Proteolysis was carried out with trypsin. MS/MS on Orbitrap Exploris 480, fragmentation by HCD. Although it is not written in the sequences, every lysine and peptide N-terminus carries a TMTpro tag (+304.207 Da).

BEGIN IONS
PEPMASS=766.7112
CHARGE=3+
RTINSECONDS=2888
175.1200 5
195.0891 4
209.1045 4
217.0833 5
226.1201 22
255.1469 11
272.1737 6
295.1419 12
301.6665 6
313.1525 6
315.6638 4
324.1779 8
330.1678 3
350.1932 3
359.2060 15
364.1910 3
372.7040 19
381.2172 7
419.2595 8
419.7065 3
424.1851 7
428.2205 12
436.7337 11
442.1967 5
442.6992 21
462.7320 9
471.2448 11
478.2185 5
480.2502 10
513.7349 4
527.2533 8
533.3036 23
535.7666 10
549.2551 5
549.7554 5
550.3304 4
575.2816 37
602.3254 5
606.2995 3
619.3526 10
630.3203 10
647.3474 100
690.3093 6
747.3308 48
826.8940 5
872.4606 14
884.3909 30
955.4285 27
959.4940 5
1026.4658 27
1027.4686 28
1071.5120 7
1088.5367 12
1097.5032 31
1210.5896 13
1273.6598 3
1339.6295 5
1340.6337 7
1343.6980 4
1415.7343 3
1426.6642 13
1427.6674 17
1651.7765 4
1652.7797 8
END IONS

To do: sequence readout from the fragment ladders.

With m/z 766.7112 and charge 3+, the precursor has a neutral mass of 2297.112 Da.

y series from the C-terminal end, starting value H2O + H+ (19.018):
y1 175.1200: +156.1022 = R
y2 272.1737: +97.0537 = P
y3 359.2060: +87.0323 = S
y5 575.2816: +216.0756 = a gap that fits C + L/I, or D + T, or E + S (order open)
y6 690.3093: +115.0277 = D
y7 747.3308: +57.0215 = G
y8 884.3909: +137.0601 = H
y9 955.4285: +71.0376 = A
y10 1026.4658: +71.0373 = A
y11 1097.5032: +71.0374 = A
y12 1210.5896: +113.0864 = L/I
y13 1339.6295: +129.0399 = E
y14 1426.6642: +87.0347 = S
y16 1651.7765: +225.1123 = a gap that fits P + Q (order open)
Intact peptide (MH+) less the final y ion: 646.34 = an unresolved gap

The b series is read from the N-terminus and starts from a proton (1.007):
b1 419.2595: +418.2522 = N with the terminal +304.21
b2 533.3036: +114.0441 = N
b3 647.3474: +114.0438 = N
b5 872.4606: +225.1132 = a gap that fits P + Q (order open)
b6 959.4940: +87.0334 = S
b7 1088.5367: +129.0427 = E
b 1343.6980: +255.1613 = a gap that fits R + V (order open)

Combined: NNN[225.1132 Da]SELAAAHGD[216.0756 Da]SPR. These steps give only the mass of each gap. Each L may be isoleucine.

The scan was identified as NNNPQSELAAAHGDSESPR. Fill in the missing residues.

225.1132 = PQ (calculated 225.111)
216.0756 = SE (calculated 216.075)
Total: 2297.096 Da calculated, 2297.112 Da from the precursor.

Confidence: 99%
Annotated peaks:
b3: 647.35
y7: 747.33
y5: 575.28
y11: 1097.50
y8: 884.39
y10 iso1: 1027.47
y10: 1026.47
y9: 955.43
b2: 533.30
internal-PQ: 226.12
y8++: 442.70
y14 iso1: 1427.67
y3: 359.21
b5: 872.46
y12: 1210.59
y14: 1426.66
b7: 1088.54
internal-PQS-H2O: 295.14
y2-NH3: 255.15
a3: 619.35
b3-NH3: 630.32
b1: 419.26
b7-NH3: 1071.51
y13 iso1: 1340.63
y6: 690.31
y2: 272.17
internal-PQS: 313.15
y1: 175.12
internal-SE: 217.08
b6: 959.49
y11++ iso1: 549.76
y13: 1339.63
internal-PQSE: 442.20
y11++: 549.26
y9++: 478.22
y10++: 513.73
b10: 1343.70
internal-AH: 209.10
y16: 1651.78
internal-HG: 195.09
internal-SEL: 330.17